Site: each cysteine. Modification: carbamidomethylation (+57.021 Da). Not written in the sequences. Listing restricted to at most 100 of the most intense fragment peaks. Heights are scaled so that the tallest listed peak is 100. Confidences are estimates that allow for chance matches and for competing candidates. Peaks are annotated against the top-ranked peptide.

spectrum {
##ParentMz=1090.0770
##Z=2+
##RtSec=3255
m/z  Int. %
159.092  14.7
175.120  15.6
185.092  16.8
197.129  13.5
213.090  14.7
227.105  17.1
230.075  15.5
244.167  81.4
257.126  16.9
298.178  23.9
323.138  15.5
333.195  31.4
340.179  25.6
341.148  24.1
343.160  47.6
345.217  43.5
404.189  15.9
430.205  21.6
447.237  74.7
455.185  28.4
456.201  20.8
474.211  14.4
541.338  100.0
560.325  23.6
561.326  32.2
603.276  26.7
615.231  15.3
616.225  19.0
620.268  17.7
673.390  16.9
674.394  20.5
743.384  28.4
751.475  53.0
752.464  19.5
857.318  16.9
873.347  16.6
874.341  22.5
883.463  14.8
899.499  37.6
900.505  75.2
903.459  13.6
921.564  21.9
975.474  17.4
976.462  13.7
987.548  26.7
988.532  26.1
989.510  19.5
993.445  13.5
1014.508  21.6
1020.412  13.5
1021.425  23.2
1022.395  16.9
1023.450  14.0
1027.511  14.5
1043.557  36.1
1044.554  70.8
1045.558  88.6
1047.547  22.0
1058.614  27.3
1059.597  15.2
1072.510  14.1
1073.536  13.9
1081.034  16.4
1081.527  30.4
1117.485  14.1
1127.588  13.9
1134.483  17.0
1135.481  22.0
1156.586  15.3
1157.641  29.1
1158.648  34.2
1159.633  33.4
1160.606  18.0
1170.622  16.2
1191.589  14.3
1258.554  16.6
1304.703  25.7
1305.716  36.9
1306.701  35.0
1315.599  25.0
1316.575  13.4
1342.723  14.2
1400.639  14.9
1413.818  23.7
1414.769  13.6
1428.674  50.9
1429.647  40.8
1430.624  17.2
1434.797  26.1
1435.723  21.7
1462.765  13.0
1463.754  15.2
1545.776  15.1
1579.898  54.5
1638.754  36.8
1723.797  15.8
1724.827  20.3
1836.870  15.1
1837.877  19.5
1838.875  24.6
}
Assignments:
| m/z | ion |
|---|---|
| 244.17 | y2 +PK |
| 345.22 | y3 +T |
| 541.34 | y5 +PV |
| 751.48 | y7 +PI |
| 921.56 | y9 +GI |
| 1413.82 | y13 |
| 230.08 | b2 +ND |
| 343.16 | b3 +L |
| 474.21 | b4 +M |
| 993.45 | b8 |
| 1258.55 | b10 +QH |
| 1315.60 | b11 +G |
| 1428.67 | b12 +I |
| 456.20 | b4-H2O |
Candidate: NDLMEYAK(fo)QHGIPIPVTPK
Probability: 90%
Alternative assignments: none
Elemental formula: C98H155N25O29S
Calculated mass: 2178.1143 Da
Precursor mass error: +11.5 ppm
Bonds covered: 11 of 18
Protein: Argininosuccinate synthase (ASS1, P00966)
Location: 158-176
Observed mass: 2178.139 Da

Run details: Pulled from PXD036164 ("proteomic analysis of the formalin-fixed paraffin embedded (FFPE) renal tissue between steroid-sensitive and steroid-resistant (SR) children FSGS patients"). Sample source (organism): Homo sapiens. Sample details: material: kidney biopsy, formalin-fixed paraffin-embedded; clinical group: focal segmental glomerulosclerosis (children). Cleavage enzyme: trypsin. Setup: Q Exactive HF, HCD.